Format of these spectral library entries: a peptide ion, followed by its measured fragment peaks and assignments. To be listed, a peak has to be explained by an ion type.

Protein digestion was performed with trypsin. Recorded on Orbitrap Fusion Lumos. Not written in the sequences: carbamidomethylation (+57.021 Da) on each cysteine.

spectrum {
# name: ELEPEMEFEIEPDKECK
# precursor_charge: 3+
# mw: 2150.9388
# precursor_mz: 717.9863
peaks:
102.055 (25.7) (a1)
120.081 (4.7) (imm F)
129.102 (6.3) (y1-H2O)
147.113 (4.6) (y1)
199.108 (14.1) (internal EP-CO)
209.092 (5.8) (internal EP-H2O)
215.139 (53.7) (a2)
225.123 (14.6) (b2-H2O)
227.102 (30.3) (internal EP)
243.133 (16.6) (b2)
261.089 (10.9) (internal EM)
277.118 (11.0) (internal EF)
307.141 (21.1) (y2)
341.181 (10.3) (internal PDK)
358.142 (14.3) (internal PEM)
372.173 (4.7) (b3)
390.133 (4.0) (internal EME)
406.161 (4.5) (internal EFE)
408.159 (4.4) (internal MEF)
418.170 (6.6) (y3-H2O)
436.183 (6.6) (y3)
487.183 (20.5) (internal EPEM)
537.200 (6.5) (internal EMEF)
564.279 (19.2) (y4)
630.252 (7.7) (internal PDKEC)
679.307 (5.9) (y5)
759.343 (5.6) (y6-NH3)
763.294 (22.5) (internal PEMEFE)
776.357 (100.0) (y6)
887.393 (6.2) (y7-H2O)
905.403 (7.5) (y7)
}
Confidence in the match: very strong, 99%

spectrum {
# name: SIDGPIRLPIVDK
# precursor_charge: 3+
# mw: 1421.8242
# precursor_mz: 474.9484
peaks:
129.102 (12.1) (y1-H2O)
130.086 (9.9) (y1-NH3)
147.113 (18.6) (y1)
173.128 (100.0) (a2)
185.165 (17.7) (internal IV-CO)
201.123 (10.1) (b2)
211.143 (1.6) (internal PI)
213.159 (4.0) (internal IV)
229.117 (6.9) (internal ID)
244.129 (3.4) (y2-H2O)
245.112 (1.9) (y2-NH3)
262.139 (25.1) (y2)
270.108 (1.7) (internal DGP)
361.207 (8.8) (y3)
424.265 (1.8) (internal GPIR)
571.346 (3.5) (y5)
1050.670 (4.9) (y9)
1107.683 (38.2) (y10)
1204.710 (5.0) (y11-H2O)
1222.713 (52.9) (y11)
}
Confidence in the match: very strong, 99%

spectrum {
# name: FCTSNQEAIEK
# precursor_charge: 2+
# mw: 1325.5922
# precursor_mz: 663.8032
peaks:
101.071 (3.2) (imm Q)
120.081 (91.1) (imm F)
129.102 (15.1) (y1-H2O)
130.086 (10.4) (y1-NH3)
133.043 (14.7) (imm C(cam))
147.112 (17.0) (y1)
258.144 (20.6) (y2-H2O)
262.085 (6.4) (internal CT)
276.155 (17.9) (y2)
280.112 (15.8) (a2)
308.105 (31.5) (b2)
389.238 (11.7) (y3)
409.151 (6.4) (b3)
460.277 (17.5) (y4)
501.253 (6.0) (y9-H2O²⁺)
571.311 (5.8) (y5-H2O)
581.270 (9.4) (y10-H2O²⁺)
589.314 (14.4) (y5)
700.346 (6.6) (y6-NH3)
717.379 (9.6) (y6)
831.424 (13.5) (y7)
918.456 (53.9) (y8)
1019.499 (100.0) (y9)
}
Confidence in the match: very strong, 99%

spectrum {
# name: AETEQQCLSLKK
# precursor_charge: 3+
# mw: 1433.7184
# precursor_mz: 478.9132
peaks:
101.071 (14.8) (imm Q)
102.055 (41.6) (imm E)
129.102 (61.6) (y1-H2O)
130.086 (16.7) (y1-NH3)
133.043 (11.8) (imm C(cam))
147.113 (34.7) (y1)
173.092 (100.0) (a2)
201.087 (55.1) (b2)
203.103 (39.6) (internal ET-CO)
213.088 (9.6) (internal ET-H2O)
231.097 (24.4) (internal ET)
240.097 (13.3) (internal EQ-H2O)
242.186 (6.4) (internal LK)
257.124 (7.0) (internal QQ)
257.197 (5.7) (y2-H2O)
258.109 (6.0) (internal EQ)
275.207 (31.1) (y2)
289.098 (3.8) (internal QC)
341.145 (3.7) (internal TEQ-H2O)
343.143 (4.8) (internal CLS-H2O)
359.155 (16.9) (internal TEQ)
361.155 (5.6) (internal CLS)
388.291 (15.3) (y3)
475.323 (55.0) (y4)
487.212 (5.5) (internal TEQQ)
493.776 (21.4) (y8-H2O²⁺)
541.227 (3.9) (b5-H2O)
588.405 (26.5) (y5)
748.438 (48.5) (y6)
859.469 (20.0) (y7-NH3)
876.493 (38.0) (y7)
986.545 (5.3) (y8-H2O)
987.532 (56.5) (y8-NH3)
1004.554 (40.7) (y8)
1133.598 (11.2) (y9)
1217.620 (9.6) (y10-NH3)
1234.640 (50.4) (y10)
1345.680 (14.3) (y11-H2O)
1363.691 (8.5) (y11)
}
Confidence in the match: very strong, 99%

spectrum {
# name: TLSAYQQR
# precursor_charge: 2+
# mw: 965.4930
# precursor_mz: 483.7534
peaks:
101.071 (4.8) (imm Q)
131.081 (1.8) (internal SA-CO)
136.076 (3.0) (imm Y)
159.076 (1.2) (internal SA)
175.119 (4.1) (y1)
187.144 (74.7) (a2)
215.139 (11.2) (b2)
284.160 (3.1) (b3-H2O)
286.150 (2.5) (y2-NH3)
292.128 (1.9) (internal YQ)
302.172 (1.7) (b3)
303.176 (2.7) (y2)
414.210 (2.2) (y3-NH3)
431.235 (6.5) (y3)
577.268 (2.3) (y4-NH3)
594.298 (17.6) (y4)
665.336 (13.5) (y5)
734.358 (1.9) (y6-H2O)
735.344 (2.9) (y6-NH3)
752.367 (100.0) (y6)
865.451 (2.4) (y7)
}
Confidence in the match: very strong, 99%

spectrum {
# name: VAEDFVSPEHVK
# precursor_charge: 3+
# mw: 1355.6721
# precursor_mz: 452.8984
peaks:
102.055 (15.5) (imm E)
110.071 (14.0) (imm H)
120.081 (30.3) (imm F)
129.102 (29.1) (y1-H2O)
130.086 (24.2) (y1-NH3)
143.118 (27.2) (a2)
147.113 (39.9) (y1)
171.113 (22.8) (b2)
305.171 (16.2) (y5²⁺)
316.114 (33.7) (internal AED)
362.171 (12.8) (internal DFV)
364.160 (19.4) (internal PEH)
383.240 (27.8) (y3)
392.144 (10.4) (internal EDF)
415.181 (14.8) (b4)
451.193 (14.5) (internal SPEH)
463.241 (11.9) (y8-NH3²⁺)
512.283 (11.4) (y4)
534.256 (14.1) (a5)
562.248 (13.9) (b5)
609.336 (79.3) (y5)
696.366 (100.0) (y6)
795.434 (27.4) (y7)
942.502 (10.3) (y8)
1057.529 (13.5) (y9)
}
Confidence in the match: very strong, 99%